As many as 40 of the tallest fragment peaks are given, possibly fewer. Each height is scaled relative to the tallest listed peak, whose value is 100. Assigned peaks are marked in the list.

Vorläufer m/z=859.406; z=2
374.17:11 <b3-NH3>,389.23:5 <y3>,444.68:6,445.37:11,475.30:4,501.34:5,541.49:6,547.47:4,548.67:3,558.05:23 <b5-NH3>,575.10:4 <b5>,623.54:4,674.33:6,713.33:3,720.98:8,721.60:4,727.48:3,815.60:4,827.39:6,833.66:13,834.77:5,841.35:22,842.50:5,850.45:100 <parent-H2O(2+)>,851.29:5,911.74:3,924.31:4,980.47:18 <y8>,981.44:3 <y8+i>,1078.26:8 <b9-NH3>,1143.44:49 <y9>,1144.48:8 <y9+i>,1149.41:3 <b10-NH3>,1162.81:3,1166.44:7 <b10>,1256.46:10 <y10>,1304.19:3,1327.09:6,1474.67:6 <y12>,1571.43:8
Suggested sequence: QDM[Oxidation]ALYLDEAYLEK
Reliability: 99%
Modified residues: oxidation on M3 | Monoisotopic mass: 1716.7917 Da | Explained intensity: 62% | Bond coverage: 6 of 13 | Taxon: Butyrivibrio fibrisolvens | Precursor neutral mass: 1716.797 Da | Stretches of unproven order: Q1-D2, M3-A4, L7-A10, L12-K14

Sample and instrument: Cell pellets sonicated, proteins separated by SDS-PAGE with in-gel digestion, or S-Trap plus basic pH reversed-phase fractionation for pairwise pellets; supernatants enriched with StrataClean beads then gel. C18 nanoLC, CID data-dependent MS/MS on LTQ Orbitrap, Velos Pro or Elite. The sample: medium: YCFA medium. Proteins were subjected to digestion with trypsin. Precursor fragmentation: CID. MS2 resolution: low (0.5 m/z tolerance).